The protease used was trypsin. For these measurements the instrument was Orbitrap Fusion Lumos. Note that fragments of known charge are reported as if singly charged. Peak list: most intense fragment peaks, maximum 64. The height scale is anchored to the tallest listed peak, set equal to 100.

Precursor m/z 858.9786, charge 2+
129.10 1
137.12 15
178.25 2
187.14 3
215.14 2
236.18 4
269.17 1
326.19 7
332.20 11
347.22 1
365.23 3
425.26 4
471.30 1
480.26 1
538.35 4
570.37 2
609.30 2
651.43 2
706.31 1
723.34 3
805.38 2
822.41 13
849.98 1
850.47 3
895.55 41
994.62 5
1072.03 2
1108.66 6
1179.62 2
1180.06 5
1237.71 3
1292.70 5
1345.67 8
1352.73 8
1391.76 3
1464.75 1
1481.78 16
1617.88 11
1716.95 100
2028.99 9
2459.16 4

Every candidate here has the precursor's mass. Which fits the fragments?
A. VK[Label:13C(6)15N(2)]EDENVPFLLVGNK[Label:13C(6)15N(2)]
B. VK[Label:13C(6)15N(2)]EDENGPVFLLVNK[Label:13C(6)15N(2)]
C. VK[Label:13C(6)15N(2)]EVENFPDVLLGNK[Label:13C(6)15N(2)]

It is A, VK[Label:13C(6)15N(2)]EDENVPFLLVGNK[Label:13C(6)15N(2)]. Count the b and y ions that match: 21 for A, 12 for B and 9 for C.

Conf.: 99%
Identified fragments: 1716.95 -> parent, 895.55 -> y8, 1481.78 -> y13, 137.12 -> y1-18, 822.41 -> b7, 1617.88 -> y14, 1352.73 -> y12, 326.19 -> y3, 1108.66 -> y10, 994.62 -> y9, 1292.70 -> b11, 538.35 -> y5, 236.18 -> b2, 425.26 -> y4, 723.34 -> b6, 1391.76 -> b12, 850.47 -> parent-17^2, 1237.71 -> y11, 365.23 -> b3, 805.38 -> b7-17, 1179.62 -> b10, 609.30 -> b5, 651.43 -> y6, 570.37 -> PFLLV internal, 269.17 -> y2, 1464.75 -> y13-17, 706.31 -> b6-17, 480.26 -> b4, 347.22 -> b3-18, 849.98 -> parent-18^2, 471.30 -> PFLL internal